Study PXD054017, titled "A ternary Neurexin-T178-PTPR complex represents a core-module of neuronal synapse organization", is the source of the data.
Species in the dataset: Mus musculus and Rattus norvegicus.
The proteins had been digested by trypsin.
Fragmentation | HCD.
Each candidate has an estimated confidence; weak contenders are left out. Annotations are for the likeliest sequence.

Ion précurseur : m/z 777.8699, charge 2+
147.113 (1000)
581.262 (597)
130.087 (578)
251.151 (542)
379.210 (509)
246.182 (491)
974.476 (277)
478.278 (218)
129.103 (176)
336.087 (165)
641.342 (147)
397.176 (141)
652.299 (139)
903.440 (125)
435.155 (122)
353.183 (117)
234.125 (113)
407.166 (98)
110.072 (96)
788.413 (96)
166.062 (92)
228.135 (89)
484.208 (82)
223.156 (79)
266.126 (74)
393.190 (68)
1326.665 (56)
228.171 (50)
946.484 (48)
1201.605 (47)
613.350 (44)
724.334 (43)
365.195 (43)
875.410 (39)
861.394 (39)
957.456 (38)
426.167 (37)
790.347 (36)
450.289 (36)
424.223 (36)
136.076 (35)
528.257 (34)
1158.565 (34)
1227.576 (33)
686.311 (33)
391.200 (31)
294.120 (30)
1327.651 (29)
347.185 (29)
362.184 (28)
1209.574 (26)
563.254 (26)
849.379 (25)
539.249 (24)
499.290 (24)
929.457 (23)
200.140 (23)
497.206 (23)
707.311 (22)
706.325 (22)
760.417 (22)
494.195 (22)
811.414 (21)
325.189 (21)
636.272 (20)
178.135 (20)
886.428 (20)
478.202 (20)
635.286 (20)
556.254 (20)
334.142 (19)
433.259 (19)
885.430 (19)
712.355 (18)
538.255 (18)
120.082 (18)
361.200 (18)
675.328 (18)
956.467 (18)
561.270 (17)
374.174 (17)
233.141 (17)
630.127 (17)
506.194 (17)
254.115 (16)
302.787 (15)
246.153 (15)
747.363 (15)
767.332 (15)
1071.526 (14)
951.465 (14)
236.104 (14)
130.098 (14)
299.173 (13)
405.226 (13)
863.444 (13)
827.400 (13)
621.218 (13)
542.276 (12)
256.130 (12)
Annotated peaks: y1 +K 147.11; y2 +V 246.18; y3 +C(triox) 397.18; y4 +S 484.21; y5 +P 581.26; y6 +A 652.30; y7 +D 767.33; b2 +LH 251.15; b3 +Q 379.21; b4 +V 478.28; b5 +Y 641.34; b6 +F 788.41; b7 +D 903.44; b8 +A 974.48; b9 +P 1071.53; b10 +S 1158.57; y1-H2O 129.10; y1-NH3 130.09; y2-H2O 228.17; y5-H2O 563.25; b2-H2O 233.14; b3-H2O 361.20; b3-NH3 362.18; b7-H2O 885.43; b8-H2O 956.47; b8-NH3 957.46; a2 223.16; a5 613.35; a6 760.42; a8 946.48; QV-CO internal 200.14; QV internal 228.14; APS internal 256.13; HQ internal 266.13; FDA internal 334.14; PSC(triox) internal 336.09; HQV internal 365.20; QVY internal 391.20; YFD internal 426.17; PSC(triox)V internal 435.16; YFDA internal 497.21; HQVY internal 528.26; imm H 110.07; imm F 120.08; imm Y 136.08; b7-H2O M+1 886.43
Best hit: LHQVYFDAPSC(triox)VK
Estimated confidence: 90%
Alternatives: none found
Chemical formula: C69H103N17O22S | Calculated monoisotopic mass: 1553.7184 Da | Bond coverage: 11 of 12 | Residues whose order the peaks leave open: L1-H2